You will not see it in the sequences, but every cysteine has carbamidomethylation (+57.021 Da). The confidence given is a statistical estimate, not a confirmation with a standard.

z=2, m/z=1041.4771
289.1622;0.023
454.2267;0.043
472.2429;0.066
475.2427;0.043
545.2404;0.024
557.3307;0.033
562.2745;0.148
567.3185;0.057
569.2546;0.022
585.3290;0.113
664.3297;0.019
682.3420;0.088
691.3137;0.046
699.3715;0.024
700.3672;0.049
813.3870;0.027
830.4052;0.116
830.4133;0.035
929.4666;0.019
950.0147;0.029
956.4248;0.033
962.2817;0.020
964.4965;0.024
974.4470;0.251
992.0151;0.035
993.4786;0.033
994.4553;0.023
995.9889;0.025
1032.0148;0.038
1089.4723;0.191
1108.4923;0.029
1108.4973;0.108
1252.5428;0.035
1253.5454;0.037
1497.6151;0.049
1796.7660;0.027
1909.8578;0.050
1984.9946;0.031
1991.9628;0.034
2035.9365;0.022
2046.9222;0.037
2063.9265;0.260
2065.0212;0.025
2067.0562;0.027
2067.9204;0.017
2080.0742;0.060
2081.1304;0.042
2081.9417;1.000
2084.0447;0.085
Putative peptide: ATLDALNMYDPWESWNR
Reliability: 0.99
Molecular formula: C93H132N24O29S | Calculated monoisotopic mass: 2080.9313 Da | Error: +4.0 ppm | Share of listed intensity explained: 73% | Cleavages seen: 12 of 16 | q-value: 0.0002 | Precursor neutral mass: 2080.940 Da
Peaks accounted for: 2081.9417 precursor; 974.4470 y7; 1089.4723 y8; 562.2745 y4; 830.4052 b8; 585.3290 b6; 1108.4973 b10; 682.3420 b7-NH3; 472.2429 b5; 567.3185 b6-H2O; 1909.8578 y15; 1497.6151 y11; 691.3137 y5; 475.2427 y3; 454.2267 b5-H2O; 1253.5454 y9 M+1; 1252.5428 y9; 956.4248 y7-H2O; 557.3307 a6; 993.4786 b9; 813.3870 b8-NH3; 1796.7660 y14; 699.3715 b7; 545.2404 y8++; 289.1622 y2

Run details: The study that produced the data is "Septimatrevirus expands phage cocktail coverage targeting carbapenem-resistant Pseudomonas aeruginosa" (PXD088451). Digest: trypsin. The instrument was timsTOF HT.